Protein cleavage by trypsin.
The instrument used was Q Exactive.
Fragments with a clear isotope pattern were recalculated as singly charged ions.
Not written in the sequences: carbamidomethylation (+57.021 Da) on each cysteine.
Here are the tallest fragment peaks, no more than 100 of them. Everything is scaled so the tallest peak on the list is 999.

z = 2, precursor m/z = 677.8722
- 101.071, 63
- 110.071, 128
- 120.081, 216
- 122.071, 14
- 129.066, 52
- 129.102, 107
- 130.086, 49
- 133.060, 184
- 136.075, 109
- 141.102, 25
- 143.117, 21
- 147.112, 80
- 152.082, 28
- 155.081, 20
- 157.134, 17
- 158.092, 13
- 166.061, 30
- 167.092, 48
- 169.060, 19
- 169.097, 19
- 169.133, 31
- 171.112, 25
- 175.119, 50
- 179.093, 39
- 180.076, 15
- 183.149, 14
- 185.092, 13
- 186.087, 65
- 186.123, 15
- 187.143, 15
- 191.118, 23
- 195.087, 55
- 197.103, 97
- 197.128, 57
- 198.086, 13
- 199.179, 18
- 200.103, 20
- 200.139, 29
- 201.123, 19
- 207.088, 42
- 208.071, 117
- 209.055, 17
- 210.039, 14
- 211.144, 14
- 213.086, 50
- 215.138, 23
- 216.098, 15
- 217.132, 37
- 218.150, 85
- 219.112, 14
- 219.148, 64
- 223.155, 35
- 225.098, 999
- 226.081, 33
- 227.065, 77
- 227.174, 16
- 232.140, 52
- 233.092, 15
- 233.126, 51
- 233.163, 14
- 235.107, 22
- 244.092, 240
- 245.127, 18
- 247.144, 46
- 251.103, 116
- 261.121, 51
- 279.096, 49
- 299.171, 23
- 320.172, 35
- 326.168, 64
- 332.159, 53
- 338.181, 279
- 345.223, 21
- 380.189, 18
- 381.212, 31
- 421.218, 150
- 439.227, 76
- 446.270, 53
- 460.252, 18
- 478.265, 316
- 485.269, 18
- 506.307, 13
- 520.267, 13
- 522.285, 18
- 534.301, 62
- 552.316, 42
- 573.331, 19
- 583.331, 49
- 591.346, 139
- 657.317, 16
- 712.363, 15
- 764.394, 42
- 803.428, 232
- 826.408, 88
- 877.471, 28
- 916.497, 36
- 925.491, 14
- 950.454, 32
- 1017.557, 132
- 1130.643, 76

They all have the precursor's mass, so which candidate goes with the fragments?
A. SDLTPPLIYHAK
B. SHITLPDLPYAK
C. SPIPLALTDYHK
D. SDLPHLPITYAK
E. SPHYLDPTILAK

B
Looking at matched b and y ions, we get 2 for A, 14 for B, 2 for C, 3 for D and 3 for E.

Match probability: 0.99
Peak identities: 110.071 = Imm-H, 129.102 = y1-H2O, 130.086 = y1-NH3, 136.075 = Imm-Y, 147.112 = y1, 183.149 = int(LP-CO), 185.092 = int(PD-CO), 187.143 = int(IT-CO), 197.103 = a2, 197.128 = int(IT-H2O), 200.139 = y2-H2O, 201.123 = y2-NH3, 207.088 = b2-H2O, 211.144 = int(LP), 213.086 = int(PD), 215.138 = int(IT), 218.150 = y2, 225.098 = b2, 233.126 = int(PY-CO), 235.107 = int(YA), 261.121 = int(PY), 320.172 = b3-H2O, 326.168 = int(LPD), 332.159 = int(PYA), 338.181 = b3, 381.212 = y3, 421.218 = b4-H2O, 439.227 = b4, 460.252 = y4-H2O, 478.265 = y4, 534.301 = b5-H2O, 552.316 = b5, 591.346 = y5, 764.394 = b7, 803.428 = y7, 877.471 = b8, 1017.557 = y9, 1130.643 = y10